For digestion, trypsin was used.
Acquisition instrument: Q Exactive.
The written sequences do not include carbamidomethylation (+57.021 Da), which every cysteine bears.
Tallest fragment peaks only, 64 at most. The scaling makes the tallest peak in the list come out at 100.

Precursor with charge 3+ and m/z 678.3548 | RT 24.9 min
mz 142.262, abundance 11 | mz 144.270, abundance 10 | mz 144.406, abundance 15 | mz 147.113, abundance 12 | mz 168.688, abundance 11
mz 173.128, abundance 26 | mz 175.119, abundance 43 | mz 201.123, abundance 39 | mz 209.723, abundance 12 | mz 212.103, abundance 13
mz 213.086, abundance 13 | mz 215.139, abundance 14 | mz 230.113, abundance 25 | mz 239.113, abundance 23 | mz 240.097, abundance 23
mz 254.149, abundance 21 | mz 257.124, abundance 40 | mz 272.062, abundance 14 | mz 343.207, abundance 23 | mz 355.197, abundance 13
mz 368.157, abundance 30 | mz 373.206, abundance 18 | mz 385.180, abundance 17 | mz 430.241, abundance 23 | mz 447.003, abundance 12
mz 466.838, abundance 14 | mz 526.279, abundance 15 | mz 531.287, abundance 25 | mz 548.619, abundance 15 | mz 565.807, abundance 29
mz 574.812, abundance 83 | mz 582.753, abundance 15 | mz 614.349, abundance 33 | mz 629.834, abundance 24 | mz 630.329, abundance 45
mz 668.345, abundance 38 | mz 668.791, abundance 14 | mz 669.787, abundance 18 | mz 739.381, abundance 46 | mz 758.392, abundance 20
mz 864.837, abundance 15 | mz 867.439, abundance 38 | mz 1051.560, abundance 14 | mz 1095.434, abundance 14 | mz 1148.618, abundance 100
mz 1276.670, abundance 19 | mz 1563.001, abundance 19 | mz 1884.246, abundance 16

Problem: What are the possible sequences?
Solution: ATVTQQQQPALQAHTSPAR
Probability: 0.99

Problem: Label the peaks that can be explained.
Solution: 1148.618 [y11], 574.812 [y11^2], 739.381 [y7], 630.329 [y12-NH3^2], 175.119 [y1], 257.124 [QQ internal], 201.123 [TV internal], 668.345 [y6], 867.439 [y8], 565.807 [y11-H2O^2], 173.128 [TV-CO internal], 531.287 [y5], 230.113 [TQ internal], 629.834 [y12-H2O^2], 343.207 [y3], 430.241 [y4], 239.113 [HT internal], 254.149 [b3-H2O], 1276.670 [y12], 373.206 [b4], 385.180 [QQQ internal], 526.279 [y10^2], 1051.560 [y10], 355.197 [b4-H2O], 212.103 [TQ-H2O internal]

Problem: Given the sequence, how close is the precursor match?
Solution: m/z (calc) = 678.3556; error = -1.2 ppm.

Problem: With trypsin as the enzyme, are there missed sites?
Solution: No missed cleavages.